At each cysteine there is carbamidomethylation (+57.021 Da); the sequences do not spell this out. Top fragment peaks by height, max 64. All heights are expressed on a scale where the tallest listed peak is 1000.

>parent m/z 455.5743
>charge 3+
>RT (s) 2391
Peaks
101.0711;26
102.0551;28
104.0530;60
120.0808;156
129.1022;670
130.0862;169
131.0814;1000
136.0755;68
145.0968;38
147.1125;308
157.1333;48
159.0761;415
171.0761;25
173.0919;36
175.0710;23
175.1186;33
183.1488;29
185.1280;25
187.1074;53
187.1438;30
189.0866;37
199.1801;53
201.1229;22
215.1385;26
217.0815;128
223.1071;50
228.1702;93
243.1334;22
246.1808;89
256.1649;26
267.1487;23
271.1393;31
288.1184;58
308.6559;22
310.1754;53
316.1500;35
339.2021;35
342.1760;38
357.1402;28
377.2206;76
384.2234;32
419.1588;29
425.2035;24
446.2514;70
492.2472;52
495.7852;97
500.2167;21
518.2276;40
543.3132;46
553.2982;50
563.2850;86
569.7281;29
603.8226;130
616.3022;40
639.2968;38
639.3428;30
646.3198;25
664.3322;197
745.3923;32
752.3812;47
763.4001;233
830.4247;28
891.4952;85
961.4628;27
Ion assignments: [(104.0530, "imm. M"), (129.1022, "y1-18"), (130.0862, "y1-17"), (131.0814, "a2"), (145.0968, "int AT-28"), (147.1125, "y1"), (159.0761, "b2"), (173.0919, "int AT"), (189.0866, "int TD-28"), (201.1229, "int VT"), (217.0815, "int TD"), (228.1702, "y2-18"), (246.1808, "y2"), (288.1184, "int ATD"), (316.1500, "int TDV"), (357.1402, "b4-18"), (377.2206, "y3"), (419.1588, "int TADM"), (446.2514, "y8(2+)"), (492.2472, "y4"), (495.7852, "y9(2+)"), (553.2982, "y10(2+)"), (563.2850, "y5"), (603.8226, "y11(2+)"), (639.3428, "y12(2+)"), (646.3198, "y6-18"), (664.3322, "y6"), (745.3923, "y7-18"), (763.4001, "y7"), (891.4952, "y8")]
Suggested sequence: SATDVKVTADMVK
Estimated confidence: very high
Could also be: none
Modified residues: none; Chemical formula: C57H101N15O21S; Calculated monoisotopic mass: 1363.7017 Da; Error: -0.5 ppm; Explained intensity: 77%; Measured neutral mass: 1363.701 Da

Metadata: Species sampled: Homo sapiens. Recorded for this sample: method: strong cation exchange fractionation; extract: strong cation exchange peptide fraction; fraction: SCX fraction 3. The protease here was trypsin. Fragmentation | HCD.